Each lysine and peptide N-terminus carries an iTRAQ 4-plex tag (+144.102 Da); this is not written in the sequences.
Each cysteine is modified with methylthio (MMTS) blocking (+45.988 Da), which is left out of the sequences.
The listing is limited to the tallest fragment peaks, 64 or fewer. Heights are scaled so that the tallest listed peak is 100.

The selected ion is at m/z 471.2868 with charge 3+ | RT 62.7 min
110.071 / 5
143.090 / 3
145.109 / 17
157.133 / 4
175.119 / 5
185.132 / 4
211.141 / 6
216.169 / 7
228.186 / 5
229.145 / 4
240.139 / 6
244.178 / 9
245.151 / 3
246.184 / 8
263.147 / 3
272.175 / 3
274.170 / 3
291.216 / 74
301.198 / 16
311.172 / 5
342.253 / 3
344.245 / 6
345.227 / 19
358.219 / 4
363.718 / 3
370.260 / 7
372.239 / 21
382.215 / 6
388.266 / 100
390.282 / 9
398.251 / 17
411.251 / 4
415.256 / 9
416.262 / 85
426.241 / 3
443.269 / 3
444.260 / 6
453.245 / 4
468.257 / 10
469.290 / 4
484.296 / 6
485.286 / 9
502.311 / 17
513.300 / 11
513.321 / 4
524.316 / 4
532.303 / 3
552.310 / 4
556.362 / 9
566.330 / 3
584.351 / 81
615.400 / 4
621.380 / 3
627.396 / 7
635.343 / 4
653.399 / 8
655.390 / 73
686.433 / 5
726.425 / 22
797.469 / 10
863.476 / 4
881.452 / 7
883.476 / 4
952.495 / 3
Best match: VTAPAAAAINPK 99%
Calculated mass: 1410.8438 Da
Precursor mass error: -3.7 ppm
Cleavages seen: 11 of 11
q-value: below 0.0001
From protein: Peptidylprolyl isomerase (DN052_02395, A0A2W1K5D3)
Residues: 468-479
Peak identities: y1+ at 291.216, y2+ at 388.266, y3+ at 502.311, y4+ at 615.400, y5+ at 686.433, b1+ at 244.178, b2+ at 345.227, b3+ at 416.262, b4+ at 513.321, b5+ at 584.351, b6+ at 655.390, b7+ at 726.425, b8+ at 797.469, y2-H2O+ at 370.260, y3-NH3+ at 485.286, b3-H2O+ at 398.251, a5+ at 556.362, a6+ at 627.396, internal APAA at 311.172, tag ion at 145.109

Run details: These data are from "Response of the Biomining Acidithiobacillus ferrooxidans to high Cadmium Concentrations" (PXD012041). Derived from Acidithiobacillus ferrooxidans ATCC 53993. Recorded for this sample: strain: ATCC 53993; material: cells; itraq mix: control (114), adapted to 100 mM CdSO4 (115), 60 min shock in 75 mM CdSO4 (116). The protease here was trypsin. Instrument: TripleTOF 5600.